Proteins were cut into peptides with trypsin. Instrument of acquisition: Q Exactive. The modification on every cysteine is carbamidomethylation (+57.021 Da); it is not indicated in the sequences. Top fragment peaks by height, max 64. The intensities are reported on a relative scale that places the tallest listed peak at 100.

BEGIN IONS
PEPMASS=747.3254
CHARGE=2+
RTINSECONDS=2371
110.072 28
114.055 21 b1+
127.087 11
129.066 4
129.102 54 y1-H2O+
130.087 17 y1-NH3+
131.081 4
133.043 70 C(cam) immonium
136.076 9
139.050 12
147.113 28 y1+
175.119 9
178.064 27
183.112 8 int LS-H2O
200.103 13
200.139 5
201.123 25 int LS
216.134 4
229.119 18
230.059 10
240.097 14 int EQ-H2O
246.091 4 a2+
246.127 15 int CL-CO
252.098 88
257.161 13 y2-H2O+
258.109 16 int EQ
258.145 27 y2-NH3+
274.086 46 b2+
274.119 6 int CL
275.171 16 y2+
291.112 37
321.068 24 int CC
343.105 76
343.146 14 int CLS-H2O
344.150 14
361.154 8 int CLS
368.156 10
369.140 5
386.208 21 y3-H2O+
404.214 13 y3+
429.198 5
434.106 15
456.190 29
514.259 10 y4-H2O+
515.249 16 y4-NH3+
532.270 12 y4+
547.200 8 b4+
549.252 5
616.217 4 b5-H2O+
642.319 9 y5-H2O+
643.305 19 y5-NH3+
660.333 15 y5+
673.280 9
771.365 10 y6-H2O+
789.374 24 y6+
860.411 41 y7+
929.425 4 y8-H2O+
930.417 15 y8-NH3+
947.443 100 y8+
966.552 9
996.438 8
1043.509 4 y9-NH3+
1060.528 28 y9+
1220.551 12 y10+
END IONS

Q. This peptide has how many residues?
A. Peptide length = 12 residues.

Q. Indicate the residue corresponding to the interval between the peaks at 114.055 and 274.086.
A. Observed difference: 160.031. Matching residue: cysteine (C) with carbamidomethylation. Residue mass: 160.031.

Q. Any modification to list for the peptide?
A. Yes. The peptide carries the following: acetylation on the N-terminus.

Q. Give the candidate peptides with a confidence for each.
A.
  (ac)-ACCLSAEQQEQK - almost certain, 99%

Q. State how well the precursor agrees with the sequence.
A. Taking 747.3216 as the calculated m/z, the error equals +5.1 ppm.

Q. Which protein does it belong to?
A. Guanine nucleotide-binding protein subunit alpha (DPMN_029483, A0A9D4LWJ1), residues 2 to 13.

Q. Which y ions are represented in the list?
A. y1, y2, y3, y4, y5, y6, y7, y8, y9 and y10.

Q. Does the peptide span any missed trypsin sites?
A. None.